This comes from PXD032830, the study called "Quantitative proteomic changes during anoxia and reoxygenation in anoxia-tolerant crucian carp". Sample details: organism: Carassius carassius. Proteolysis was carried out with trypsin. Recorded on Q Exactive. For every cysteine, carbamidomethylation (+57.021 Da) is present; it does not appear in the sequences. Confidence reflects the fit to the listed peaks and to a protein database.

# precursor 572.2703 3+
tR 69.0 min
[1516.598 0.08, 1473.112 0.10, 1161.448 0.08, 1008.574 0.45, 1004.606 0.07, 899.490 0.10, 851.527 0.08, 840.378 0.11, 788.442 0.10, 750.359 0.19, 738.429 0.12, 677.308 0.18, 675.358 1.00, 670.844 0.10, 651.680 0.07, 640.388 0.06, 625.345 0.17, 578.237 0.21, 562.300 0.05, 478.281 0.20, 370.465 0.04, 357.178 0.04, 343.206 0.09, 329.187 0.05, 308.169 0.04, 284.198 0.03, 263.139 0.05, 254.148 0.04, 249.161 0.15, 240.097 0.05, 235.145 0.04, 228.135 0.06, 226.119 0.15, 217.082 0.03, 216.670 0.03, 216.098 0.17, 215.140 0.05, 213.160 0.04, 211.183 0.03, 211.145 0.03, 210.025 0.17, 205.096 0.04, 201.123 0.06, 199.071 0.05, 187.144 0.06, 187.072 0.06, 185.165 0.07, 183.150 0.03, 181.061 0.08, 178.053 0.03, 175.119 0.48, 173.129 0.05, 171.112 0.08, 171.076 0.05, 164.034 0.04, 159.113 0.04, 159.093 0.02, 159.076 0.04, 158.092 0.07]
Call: SQCTDDNRLFGFVR (prob. 0.99)
PTMs: only the fixed ones; Formula: C72H111N23O24S; Precursor mass error: -0.1 ppm; Matched intensity: 31%; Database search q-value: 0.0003; Residues the ladder does not order: S1-Q2, C3-D5, N7-R8, G11-V13
Explained peaks: 175.119 -> y1, 478.281 -> y4, 625.345 -> y5, 738.429 -> y6, 1008.574 -> y8, 562.300 -> y9 2+, 750.359 -> y12 2+, 216.098 -> b2, 158.092 -> y1-NH3, 199.071 -> b2-NH3